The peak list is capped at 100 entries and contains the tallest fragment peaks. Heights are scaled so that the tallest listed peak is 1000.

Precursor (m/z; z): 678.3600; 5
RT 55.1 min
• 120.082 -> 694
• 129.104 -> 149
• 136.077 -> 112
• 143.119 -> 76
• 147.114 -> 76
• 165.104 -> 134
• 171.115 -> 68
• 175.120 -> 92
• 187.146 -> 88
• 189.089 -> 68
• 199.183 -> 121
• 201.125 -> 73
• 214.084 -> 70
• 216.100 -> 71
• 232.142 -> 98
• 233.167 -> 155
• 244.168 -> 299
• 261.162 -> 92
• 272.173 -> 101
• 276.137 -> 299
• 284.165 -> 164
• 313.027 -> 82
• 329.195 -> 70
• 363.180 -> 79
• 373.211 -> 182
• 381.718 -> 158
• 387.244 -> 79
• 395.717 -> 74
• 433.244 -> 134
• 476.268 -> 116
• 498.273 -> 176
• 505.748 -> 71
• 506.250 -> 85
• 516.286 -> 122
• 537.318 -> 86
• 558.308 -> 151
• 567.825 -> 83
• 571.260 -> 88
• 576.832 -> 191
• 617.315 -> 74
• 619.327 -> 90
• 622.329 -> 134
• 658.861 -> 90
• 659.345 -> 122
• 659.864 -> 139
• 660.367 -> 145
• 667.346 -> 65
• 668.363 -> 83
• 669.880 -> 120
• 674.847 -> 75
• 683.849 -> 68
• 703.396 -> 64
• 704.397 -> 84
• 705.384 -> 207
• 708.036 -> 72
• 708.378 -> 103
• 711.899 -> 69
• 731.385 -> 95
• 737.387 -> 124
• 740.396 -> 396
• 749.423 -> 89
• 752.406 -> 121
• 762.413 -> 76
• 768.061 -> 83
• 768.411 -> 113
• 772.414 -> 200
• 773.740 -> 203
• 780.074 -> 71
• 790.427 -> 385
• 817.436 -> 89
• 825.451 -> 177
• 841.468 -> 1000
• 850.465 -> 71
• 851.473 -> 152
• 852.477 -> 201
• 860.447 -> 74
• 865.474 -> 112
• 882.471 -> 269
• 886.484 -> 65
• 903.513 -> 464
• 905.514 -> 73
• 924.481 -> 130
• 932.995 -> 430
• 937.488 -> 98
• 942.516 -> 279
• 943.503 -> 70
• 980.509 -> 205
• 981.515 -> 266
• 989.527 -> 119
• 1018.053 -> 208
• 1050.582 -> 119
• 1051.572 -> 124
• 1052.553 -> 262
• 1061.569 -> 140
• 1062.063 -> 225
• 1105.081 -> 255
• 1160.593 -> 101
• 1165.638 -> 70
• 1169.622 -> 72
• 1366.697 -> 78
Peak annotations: 147.114 y1, 244.168 y2, 752.406 y6, 865.474 y7, 433.244 y7++, 980.509 y8, 619.327 y10++, 1366.697 y11, 683.849 y11++, 740.396 y12++, 825.451 y14++, 882.471 y15++, 932.995 y16++, 622.329 y16+++, 989.527 y17++, 1018.053 y18++, 1061.569 y19++, 708.036 y19+++, 1105.081 y20++, 1169.622 y21++, 780.074 y21+++, 476.268 b5, 790.427 b8, 395.717 b8++, 903.513 b9, 1050.582 b10, 762.413 b15++, 129.104 y1-H2O, 674.847 y11-H2O++, 731.385 y12-H2O++, 924.481 y16-NH3++, 1052.553 y19-H2O++, 1160.593 y21-H2O++, 772.414 b8-H2O, 886.484 b9-NH3, 143.119 internal-GL-CO, 171.115 internal-GL, 201.125 internal-SI, 216.100 internal-TN, 233.167 internal-LF-CO, 261.162 internal-LF, 120.082 imm. F, 1062.063 y19++ iso1
First choice: GPHLANSILFQ[+0.9840]SSGLTNGIIEEKDIHEELPK
Match confidence: 0.80
Close rivals: GPHLANSILFQSSGLTNGIIEEKDIHEELPK as its M+1 isotope (0.20)
Deamidation and a 13C precursor both add about 1 Da.
Protein: Guanine nucleotide-binding protein-like 3 (GNL3, Q9BVP2); Protein's organism: Homo sapiens; Precursor neutral mass: 3386.764 Da

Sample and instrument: Source species: Homo sapiens. The proteins had been digested by trypsin. Note that fragmentation was by HCD.